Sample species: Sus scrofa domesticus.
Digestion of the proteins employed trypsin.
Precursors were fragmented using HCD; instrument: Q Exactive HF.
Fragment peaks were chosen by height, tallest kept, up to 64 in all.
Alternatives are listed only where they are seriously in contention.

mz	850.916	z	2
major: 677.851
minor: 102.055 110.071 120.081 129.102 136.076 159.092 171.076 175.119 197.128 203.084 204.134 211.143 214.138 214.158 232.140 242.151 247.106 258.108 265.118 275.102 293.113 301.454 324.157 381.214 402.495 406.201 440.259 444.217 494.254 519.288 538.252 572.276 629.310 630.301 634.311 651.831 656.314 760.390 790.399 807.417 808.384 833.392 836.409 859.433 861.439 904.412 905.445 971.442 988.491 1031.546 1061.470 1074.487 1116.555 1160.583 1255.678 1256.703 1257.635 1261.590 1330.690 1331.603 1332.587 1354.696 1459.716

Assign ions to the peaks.
- y1+, 175.12
- y2+, 232.14
- y4+, 406.20
- y5+, 519.29
- y6+, 634.31
- y8+, 790.40
- y9+, 861.44
- y11+, 1031.55
- y12+, 1160.58
- y13+, 1257.64
- y14+, 1354.70
- y14++, 677.85
- b2+, 203.08
- y12-NH3++, 572.28
- GLA internal, 242.15
- PPE internal, 324.16
- immonium E, 102.06

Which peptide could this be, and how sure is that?
AMGSPPEGLAGVDISSGR
Certainty: near certain

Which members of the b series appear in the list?
b2.